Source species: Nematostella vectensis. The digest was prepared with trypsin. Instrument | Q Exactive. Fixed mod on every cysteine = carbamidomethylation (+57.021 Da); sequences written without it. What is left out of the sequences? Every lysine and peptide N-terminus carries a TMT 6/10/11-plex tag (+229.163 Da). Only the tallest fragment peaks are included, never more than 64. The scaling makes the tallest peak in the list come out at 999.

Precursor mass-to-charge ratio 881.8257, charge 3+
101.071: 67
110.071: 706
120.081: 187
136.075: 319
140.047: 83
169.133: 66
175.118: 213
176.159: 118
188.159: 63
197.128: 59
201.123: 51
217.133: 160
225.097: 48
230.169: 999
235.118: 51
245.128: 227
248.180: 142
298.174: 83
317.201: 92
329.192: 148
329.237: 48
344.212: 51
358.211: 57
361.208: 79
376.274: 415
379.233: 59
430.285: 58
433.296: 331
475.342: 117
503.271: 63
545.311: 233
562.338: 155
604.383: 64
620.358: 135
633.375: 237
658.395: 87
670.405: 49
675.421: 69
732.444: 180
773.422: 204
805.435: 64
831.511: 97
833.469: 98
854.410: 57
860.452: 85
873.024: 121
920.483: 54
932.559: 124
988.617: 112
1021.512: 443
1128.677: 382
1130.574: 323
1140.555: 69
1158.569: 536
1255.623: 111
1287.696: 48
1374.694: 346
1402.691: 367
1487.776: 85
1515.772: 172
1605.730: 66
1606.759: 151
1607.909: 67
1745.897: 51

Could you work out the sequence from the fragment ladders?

Taking the precursor at m/z 881.8257 with its charge of 3+, we get a neutral mass of 2642.455 Da.

y ladder as read from the C-terminus, with water plus a proton (19.018) as the base:
y1 376.274: +357.256 = K(+229.16)
y2 433.296: +57.022 = G
y3 562.338: +129.042 = E
y4 633.375: +71.037 = A
y5 732.444: +99.069 = V
y6 831.511: +99.067 = V
y7 932.559: +101.048 = T
y9 1128.677: +196.118 = tentatively P + V, order unknown
Final y -> MH+: 1514.79 = unidentified residues

In the b series, reading runs from the N-terminus and begins at a proton (1.007):
b1 344.212: +343.205 = N with the terminal +229.16
b3 620.358: +276.146 = tentatively L/I + Y, order unknown
b5 805.435: +185.077 = tentatively A + N, or G + Q, order unknown
b7 1021.512: +216.077 = tentatively D + T, or E + S, order unknown
b8 1158.569: +137.057 = H
b9 1255.623: +97.054 = P
b10 1402.691: +147.068 = F
b11 1515.772: +113.081 = L/I

So far the sequence reads N[gap 276.146][gap 185.077][gap 216.077]HPFL[gap 196.118]TVVAEGK, with masses in place of the unread parts. Mass does not tell L from I, so L stands for either.

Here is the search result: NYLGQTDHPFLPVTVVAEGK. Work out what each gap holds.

Gap 276.146 -> YL (276.147)
Gap 185.077 -> GQ (185.080)
Gap 216.077 -> TD (216.075)
Gap 196.118 -> PV (196.121)
Calculated mass 2642.447 Da; observed 2642.455 Da.

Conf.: high
Matched peaks:
  101.071 immonium Q
  110.071 immonium H
  120.081 immonium F
  136.075 immonium Y
  169.133 internal-PV-CO
  197.128 internal-PV
  201.123 internal-VT
  217.133 internal-PF-CO
  230.169 intact tag
  235.118 internal-HP
  245.128 internal-PF
  298.174 internal-PVT
  344.212 b1
  358.211 y5-NH3++
  376.274 y1
  433.296 y2
  545.311 y3-NH3
  562.338 y3
  620.358 b3
  633.375 y4
  732.444 y5
  805.435 b5
  831.511 y6
  932.559 y7
  1021.512 b7
  1128.677 y9
  1130.574 a8
  1140.555 b8-H2O
  1158.569 b8
  1255.623 b9
  1374.694 a10
  1402.691 b10
  1487.776 a11
  1515.772 b11